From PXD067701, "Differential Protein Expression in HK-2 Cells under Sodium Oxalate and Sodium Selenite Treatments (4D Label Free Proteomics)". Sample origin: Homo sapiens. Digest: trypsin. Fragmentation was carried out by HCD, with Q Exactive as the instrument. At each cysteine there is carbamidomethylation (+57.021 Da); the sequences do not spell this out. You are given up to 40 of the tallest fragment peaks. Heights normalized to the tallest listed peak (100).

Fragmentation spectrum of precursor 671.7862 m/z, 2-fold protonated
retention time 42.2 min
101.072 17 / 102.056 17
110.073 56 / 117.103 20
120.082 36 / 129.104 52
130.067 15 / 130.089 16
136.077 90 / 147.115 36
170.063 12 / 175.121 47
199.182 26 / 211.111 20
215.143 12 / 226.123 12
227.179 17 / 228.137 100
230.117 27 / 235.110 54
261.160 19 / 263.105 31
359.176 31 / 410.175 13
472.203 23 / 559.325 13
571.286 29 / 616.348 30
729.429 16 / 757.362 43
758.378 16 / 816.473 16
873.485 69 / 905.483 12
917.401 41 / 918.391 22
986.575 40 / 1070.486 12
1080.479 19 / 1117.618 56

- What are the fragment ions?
    110.07 immonium H
  120.08 immonium F
  136.08 immonium Y
  175.12 y1
  235.11 a2
  263.11 b2
  472.20 y3
  571.29 y4
  757.36 y5
  917.40 y6
  1080.48 y7

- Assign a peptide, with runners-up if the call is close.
  DFYCWVCHR
Conf.: confident, 99%

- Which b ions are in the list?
  b2.

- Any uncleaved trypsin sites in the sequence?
  Missed sites: 0.